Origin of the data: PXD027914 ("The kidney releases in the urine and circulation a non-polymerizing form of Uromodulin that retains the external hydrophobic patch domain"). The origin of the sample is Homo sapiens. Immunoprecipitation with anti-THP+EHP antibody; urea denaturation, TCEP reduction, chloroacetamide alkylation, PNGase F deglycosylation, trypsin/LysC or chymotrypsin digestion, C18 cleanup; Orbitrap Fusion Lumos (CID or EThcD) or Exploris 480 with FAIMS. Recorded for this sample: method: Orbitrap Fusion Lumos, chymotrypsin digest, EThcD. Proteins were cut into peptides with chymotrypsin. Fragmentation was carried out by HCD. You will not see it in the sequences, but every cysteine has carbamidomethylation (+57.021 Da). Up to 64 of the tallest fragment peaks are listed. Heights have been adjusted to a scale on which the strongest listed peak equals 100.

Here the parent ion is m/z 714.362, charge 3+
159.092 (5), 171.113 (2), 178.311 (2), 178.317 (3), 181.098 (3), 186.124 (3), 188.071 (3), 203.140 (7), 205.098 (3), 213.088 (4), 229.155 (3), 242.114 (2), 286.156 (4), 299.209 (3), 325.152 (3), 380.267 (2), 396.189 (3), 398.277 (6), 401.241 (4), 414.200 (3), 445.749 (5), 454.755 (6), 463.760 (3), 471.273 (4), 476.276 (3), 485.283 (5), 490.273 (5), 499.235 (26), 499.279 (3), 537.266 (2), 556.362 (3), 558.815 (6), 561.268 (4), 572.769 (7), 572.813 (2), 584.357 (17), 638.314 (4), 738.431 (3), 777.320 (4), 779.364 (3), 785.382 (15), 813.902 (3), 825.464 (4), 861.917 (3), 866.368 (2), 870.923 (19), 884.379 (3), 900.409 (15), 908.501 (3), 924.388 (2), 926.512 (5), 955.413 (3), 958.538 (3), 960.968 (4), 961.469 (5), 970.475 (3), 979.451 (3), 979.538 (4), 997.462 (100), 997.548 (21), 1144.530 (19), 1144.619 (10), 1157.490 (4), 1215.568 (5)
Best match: no reliable match
Observed mass: 2140.064 Da